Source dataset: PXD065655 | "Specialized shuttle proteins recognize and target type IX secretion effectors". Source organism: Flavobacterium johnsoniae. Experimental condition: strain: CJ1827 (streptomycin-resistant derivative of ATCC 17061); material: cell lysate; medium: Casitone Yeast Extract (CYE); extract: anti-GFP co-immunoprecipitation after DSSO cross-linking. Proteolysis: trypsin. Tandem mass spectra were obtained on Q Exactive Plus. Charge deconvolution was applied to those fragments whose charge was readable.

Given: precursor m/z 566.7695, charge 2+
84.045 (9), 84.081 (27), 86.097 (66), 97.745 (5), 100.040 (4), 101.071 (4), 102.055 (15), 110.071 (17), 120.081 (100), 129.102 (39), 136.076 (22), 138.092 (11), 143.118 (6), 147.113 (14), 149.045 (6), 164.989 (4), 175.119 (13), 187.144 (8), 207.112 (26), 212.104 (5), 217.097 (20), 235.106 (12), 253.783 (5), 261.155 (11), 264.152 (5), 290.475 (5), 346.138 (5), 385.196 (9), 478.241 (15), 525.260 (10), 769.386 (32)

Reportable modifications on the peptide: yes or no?
None to report.

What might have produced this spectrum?
FSEPFTYNK
Probability: 0.99

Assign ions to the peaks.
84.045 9 imm E-H2O
84.081 27 imm K-NH3
86.097 66 ?
97.745 5 ?
100.040 4 ?
101.071 4 ?
102.055 15 imm E
110.071 17 ?
120.081 100 imm F
129.102 39 y1-H2O
136.076 22 imm Y
138.092 11 ?
143.118 6 ?
147.113 14 y1
149.045 6 ?
164.989 4 ?
175.119 13 ?
187.144 8 ?
207.112 26 a2
212.104 5 ?
217.097 20 b2-H2O
235.106 12 b2
253.783 5 ?
261.155 11 y2
264.152 5 ?
290.475 5 ?
346.138 5 b3-H2O
385.196 9 y6 2+
478.241 15 ?
525.260 10 y4
769.386 32 y6

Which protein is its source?
Aspartyl protease (SAMN05444388_10512, A0A1M5NHJ5), residues 311 to 319.

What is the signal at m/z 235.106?
At m/z 235.106: b2, corresponding to the first 2 residues (FS), charge 1+.

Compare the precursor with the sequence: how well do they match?
Expected m/z 566.7691; deviation +0.7 ppm.

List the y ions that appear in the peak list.
y1, y2, y4 and y6.